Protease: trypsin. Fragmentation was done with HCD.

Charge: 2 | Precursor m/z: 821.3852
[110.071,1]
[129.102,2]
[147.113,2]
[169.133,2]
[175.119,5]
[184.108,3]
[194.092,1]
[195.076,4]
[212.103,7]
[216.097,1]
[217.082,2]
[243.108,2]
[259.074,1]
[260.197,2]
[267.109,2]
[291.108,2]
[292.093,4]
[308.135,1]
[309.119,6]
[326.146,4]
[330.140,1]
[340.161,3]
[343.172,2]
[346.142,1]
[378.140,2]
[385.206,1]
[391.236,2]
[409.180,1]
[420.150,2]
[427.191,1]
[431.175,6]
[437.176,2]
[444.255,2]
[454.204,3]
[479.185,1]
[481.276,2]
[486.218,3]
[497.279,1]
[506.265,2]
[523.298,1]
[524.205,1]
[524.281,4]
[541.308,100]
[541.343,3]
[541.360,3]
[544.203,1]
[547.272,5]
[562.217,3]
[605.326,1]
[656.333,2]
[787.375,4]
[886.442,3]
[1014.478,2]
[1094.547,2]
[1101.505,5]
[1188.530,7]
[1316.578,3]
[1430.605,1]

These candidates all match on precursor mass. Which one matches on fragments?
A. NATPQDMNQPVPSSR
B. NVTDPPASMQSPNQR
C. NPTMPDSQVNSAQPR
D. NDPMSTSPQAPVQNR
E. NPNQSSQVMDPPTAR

The peptide is NPNQSSQVMDPPTAR (E). b and y ions matched in the spectrum: 1 for A, 1 for B, 2 for C, 1 for D and 9 for E.

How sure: confident
Ions assigned: y1 175.12; a2 184.11; b2-H2O 194.09; b2-NH3 195.08; b2 212.10; QS internal 216.10; NQ internal 243.11; b3-H2O 308.14; b3-NH3 309.12; b3 326.15; NQS internal 330.14; PNQ internal 340.16; VMD internal 346.14; PNQS internal 427.19; b4-NH3 437.18; y4 444.26; b4 454.20; y5-H2O 523.30; b5-NH3 524.21; y5-NH3 524.28; y5 541.31; y6 656.33; y7 787.38; y8 886.44